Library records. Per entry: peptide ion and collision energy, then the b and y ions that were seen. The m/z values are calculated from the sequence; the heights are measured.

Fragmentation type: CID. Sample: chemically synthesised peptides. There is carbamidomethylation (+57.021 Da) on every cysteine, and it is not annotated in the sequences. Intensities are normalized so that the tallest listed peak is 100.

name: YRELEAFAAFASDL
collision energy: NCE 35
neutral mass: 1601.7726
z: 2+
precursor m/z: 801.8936
#m/z  intensité  attribution
247.129  6  y2
320.172  2  b2
334.161  16  y3
405.198  20  y4
449.214  4  b3
490.745  4  b8²⁺
526.264  8  b9²⁺
552.266  40  y5
562.298  18  b4
599.798  18  b10²⁺
623.304  30  y6
635.317  28  b11²⁺
678.833  38  b12²⁺
691.341  32  b5
694.341  32  y7
720.362  14  y13²⁺
736.346  100  b13²⁺
762.378  44  b6
841.409  10  y8
909.446  44  b7
912.446  10  y9
980.484  46  b8
1041.489  12  y10
1051.521  80  b9
1154.573  12  y11
1198.589  54  b10
1269.626  24  b11
1356.658  14  b12
//

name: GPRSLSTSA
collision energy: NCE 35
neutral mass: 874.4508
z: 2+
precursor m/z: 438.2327
#m/z  intensité  attribution
177.087  53  y2
278.135  15  y3
299.669  5  b6²⁺
311.183  9  b3
350.193  5  b7²⁺
365.167  16  y4
393.709  75  b8²⁺
398.215  15  b4
409.722  4  y8²⁺
511.299  36  b5
565.283  4  y6
598.331  44  b6
699.378  100  b7
786.410  9  b8
//

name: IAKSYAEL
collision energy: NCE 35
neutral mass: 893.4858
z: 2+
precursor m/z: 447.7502
#m/z  intensité  attribution
132.102  13  y1
185.128  27  b2
200.631  6  b4²⁺
261.145  9  y2
313.223  5  b3
317.682  4  b6²⁺
332.182  7  y3
382.203  69  b7²⁺
391.208  14  y7²⁺
400.255  3  b4
495.245  2  y4
563.319  11  b5
582.277  7  y5
634.356  30  b6
710.372  81  y6
763.398  100  b7
781.409  27  y7
//

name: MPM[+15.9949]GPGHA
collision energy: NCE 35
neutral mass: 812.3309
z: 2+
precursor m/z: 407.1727
#m/z  intensité  attribution
227.114  2  y2
229.101  5  b2
284.135  5  y3
293.126  22  y6²⁺
341.652  100  y7²⁺
362.649  41  b7²⁺
376.136  6  b3
381.188  4  y4
433.157  2  b4
438.210  19  y5
530.210  3  b5
585.245  14  y6
587.232  3  b6
682.298  22  y7
//

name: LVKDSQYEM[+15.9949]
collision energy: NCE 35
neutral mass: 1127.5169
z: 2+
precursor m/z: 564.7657
#m/z  intensité  attribution
166.053  7  y1
213.160  17  b2
295.096  11  y2
341.255  5  b3
456.282  9  b4
458.159  70  y3
482.243  5  b8²⁺
508.224  4  y8²⁺
543.314  10  b5
586.218  5  y4
671.372  36  b6
673.250  8  y5
788.277  34  y6
834.436  27  b7
916.372  100  y7
963.478  49  b8
1015.440  4  y8
//

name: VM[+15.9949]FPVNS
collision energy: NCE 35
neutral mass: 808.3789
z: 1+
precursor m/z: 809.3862
#m/z  intensité  attribution
247.111  2  b2
394.180  14  b3
416.214  78  y4
491.232  4  b4
563.282  100  y5
590.301  31  b5
704.344  60  b6
710.318  4  y6
//

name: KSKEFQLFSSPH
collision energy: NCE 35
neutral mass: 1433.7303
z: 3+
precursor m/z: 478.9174
#m/z  intensité  attribution
156.077  8  y1
170.584  2  y3²⁺
172.618  4  b3²⁺
214.100  1  y4²⁺
216.134  3  b2
253.130  17  y2
287.635  10  y5²⁺
310.674  4  b5²⁺
340.162  11  y3
344.229  12  b3
374.703  7  b6²⁺
408.206  18  y7²⁺
427.194  59  y4
431.245  27  b7²⁺
473.272  38  b4
504.779  12  b8²⁺
546.261  4  y9²⁺
548.295  4  b9²⁺
574.262  100  y5
591.811  5  b10²⁺
610.309  12  y10²⁺
620.340  11  b5
640.338  13  b11²⁺
653.825  73  y11²⁺
687.346  39  y6
748.399  6  b6
815.405  1  y7
861.483  4  b7
962.473  2  y8
//

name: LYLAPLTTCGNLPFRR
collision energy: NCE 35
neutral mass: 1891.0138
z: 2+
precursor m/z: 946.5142
#m/z  intensité  attribution
277.155  10  b2
390.239  12  b3
461.276  8  b4
478.288  2  y3
510.264  2  y8²⁺
558.329  33  b5
560.788  8  y9²⁺
575.341  6  y4
611.311  8  y10²⁺
667.854  4  y11²⁺
671.413  15  b6
688.425  8  y5
716.380  35  y12²⁺
751.898  31  y13²⁺
772.460  2  b7
802.468  15  y6
808.440  23  y14²⁺
859.490  12  y7
873.508  4  b8
889.972  31  y15²⁺
1019.520  8  y8
1033.539  6  b9
1090.560  4  b10
1120.568  6  y9
1204.603  27  b11
1221.616  10  y10
1317.687  10  b12
1334.700  4  y11
1414.740  100  b13
1431.753  19  y12
1717.909  33  b15
//